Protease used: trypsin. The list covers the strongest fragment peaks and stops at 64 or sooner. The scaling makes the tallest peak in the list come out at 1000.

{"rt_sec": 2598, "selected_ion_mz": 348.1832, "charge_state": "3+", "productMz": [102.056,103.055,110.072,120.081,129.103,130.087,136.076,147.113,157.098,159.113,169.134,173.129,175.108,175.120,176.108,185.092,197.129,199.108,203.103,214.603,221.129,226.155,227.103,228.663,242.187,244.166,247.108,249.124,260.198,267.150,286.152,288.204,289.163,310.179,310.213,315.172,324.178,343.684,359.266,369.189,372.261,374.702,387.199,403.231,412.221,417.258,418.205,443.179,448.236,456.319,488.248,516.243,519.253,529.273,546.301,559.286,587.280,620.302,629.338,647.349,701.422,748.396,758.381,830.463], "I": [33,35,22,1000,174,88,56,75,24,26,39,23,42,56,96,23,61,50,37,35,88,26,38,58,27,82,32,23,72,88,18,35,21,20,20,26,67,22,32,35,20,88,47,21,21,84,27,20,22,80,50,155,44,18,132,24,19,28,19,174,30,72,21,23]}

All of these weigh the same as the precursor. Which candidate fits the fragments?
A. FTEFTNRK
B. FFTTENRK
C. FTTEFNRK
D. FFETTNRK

B, FFTTENRK. Matched b and y ion counts: 4 for A, 8 for B, 4 for C and 6 for D.

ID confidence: 99%
Peak identities: 102.056 = immonium E; 120.081 = immonium F; 129.103 = y1-H2O; 130.087 = y1-NH3; 147.113 = y1; 175.108 = internal TT-CO; 185.092 = internal TT-H2O; 203.103 = internal TT; 221.129 = internal FT-CO; 249.124 = internal FT; 267.150 = a2; 315.172 = y5-H2O++; 324.178 = y5++; 374.702 = y6++; 417.258 = y3; 448.236 = y7++; 529.273 = y4-NH3; 546.301 = y4; 629.338 = y5-H2O; 647.349 = y5; 748.396 = y6